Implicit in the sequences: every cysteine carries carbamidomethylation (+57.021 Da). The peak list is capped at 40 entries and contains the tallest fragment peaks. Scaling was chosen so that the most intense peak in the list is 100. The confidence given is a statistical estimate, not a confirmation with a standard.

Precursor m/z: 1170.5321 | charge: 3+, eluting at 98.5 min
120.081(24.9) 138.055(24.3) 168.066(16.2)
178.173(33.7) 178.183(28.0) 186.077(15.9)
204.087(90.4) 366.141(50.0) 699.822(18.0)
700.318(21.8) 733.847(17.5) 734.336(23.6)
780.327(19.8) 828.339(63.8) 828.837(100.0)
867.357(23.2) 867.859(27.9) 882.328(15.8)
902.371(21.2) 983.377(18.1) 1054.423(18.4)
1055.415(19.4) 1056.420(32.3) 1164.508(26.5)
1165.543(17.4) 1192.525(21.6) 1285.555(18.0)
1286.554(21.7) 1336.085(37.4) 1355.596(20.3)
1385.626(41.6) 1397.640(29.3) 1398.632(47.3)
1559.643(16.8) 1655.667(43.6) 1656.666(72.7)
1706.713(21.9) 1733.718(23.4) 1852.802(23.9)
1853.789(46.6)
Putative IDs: no reliable match

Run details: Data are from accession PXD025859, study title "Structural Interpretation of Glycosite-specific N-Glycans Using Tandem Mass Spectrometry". Sample details: organism: Mus musculus; material: brain; treatment: sialidase. Protease for the digest: trypsin. Measured on Orbitrap Fusion Lumos (HCD).